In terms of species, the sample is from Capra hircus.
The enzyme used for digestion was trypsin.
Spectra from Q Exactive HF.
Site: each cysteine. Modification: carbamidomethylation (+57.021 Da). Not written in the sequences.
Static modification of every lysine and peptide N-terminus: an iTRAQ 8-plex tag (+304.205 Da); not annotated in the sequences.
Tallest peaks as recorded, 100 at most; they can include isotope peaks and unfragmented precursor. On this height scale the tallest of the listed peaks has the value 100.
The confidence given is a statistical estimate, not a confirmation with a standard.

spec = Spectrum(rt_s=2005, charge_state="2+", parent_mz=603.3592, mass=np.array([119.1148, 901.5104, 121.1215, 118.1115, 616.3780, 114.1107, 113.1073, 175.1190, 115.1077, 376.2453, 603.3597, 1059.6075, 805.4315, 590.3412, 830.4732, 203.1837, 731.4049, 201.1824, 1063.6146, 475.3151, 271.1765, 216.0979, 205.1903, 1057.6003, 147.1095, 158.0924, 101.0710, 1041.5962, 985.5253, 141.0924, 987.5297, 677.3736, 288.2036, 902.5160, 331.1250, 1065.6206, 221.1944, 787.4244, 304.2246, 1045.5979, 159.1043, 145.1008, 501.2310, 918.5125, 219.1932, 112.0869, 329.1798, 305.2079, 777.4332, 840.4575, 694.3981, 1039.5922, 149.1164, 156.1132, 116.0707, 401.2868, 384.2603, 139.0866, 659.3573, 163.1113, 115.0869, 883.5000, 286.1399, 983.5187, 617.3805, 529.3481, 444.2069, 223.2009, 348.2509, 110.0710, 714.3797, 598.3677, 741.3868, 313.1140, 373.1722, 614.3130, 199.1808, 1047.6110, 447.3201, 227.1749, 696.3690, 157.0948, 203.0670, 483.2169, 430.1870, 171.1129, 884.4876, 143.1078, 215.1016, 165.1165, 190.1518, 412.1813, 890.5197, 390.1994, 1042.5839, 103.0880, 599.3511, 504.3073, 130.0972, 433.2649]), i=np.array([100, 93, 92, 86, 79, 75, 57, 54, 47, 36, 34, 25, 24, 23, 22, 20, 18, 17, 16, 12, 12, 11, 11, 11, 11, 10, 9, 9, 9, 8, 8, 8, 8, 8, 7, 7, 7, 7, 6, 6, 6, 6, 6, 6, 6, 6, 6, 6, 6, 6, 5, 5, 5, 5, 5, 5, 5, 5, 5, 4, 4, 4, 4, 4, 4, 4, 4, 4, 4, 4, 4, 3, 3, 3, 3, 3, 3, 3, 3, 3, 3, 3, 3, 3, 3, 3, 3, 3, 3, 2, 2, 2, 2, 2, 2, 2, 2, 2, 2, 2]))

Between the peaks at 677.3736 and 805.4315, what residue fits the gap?
The two peaks differ by 128.0579; this matches glutamine (Q), residue mass 128.0586.

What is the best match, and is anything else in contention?
AVDSQILR (near certain, 99%)

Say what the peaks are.
175.1190 y1
288.2036 y2
401.2868 y3
529.3481 y4
616.3780 y5
731.4049 y6
830.4732 y7
376.2453 b1
475.3151 b2
590.3412 b3
677.3736 b4
805.4315 b5
918.5125 b6
158.0924 y1-NH3
271.1765 y2-NH3
384.2603 y3-NH3
598.3677 y5-H2O
599.3511 y5-NH3
714.3797 y6-NH3
659.3573 b4-H2O
787.4244 b5-H2O
901.5104 b6-NH3
348.2509 a1
447.3201 a2
890.5197 a6
603.3597 precursor++
199.1808 int. IL-CO
203.0670 int. DS
215.1016 int. VD
216.0979 int. SQ
227.1749 int. IL
313.1140 int. DSQ-H2O
329.1798 int. SQI
331.1250 int. DSQ
444.2069 int. DSQI
101.0710 Q immonium
112.0869 R-NH3 immonium
113.1073 reporter
114.1107 reporter
115.1077 reporter
118.1115 reporter
119.1148 reporter
121.1215 reporter
617.3805 y5 isotope
902.5160 b6-NH3 isotope

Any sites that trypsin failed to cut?
There are none.

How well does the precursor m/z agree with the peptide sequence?
The calculated m/z is 603.3614, so the error is -3.6 ppm.

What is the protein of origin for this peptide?
60S ribosomal protein L6 (RPL6, A0A452EP46), residues 251 to 258.

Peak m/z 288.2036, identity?
The peak at m/z 288.2036 belongs to y2, i.e. the last 2 residues (LR), charge 1+.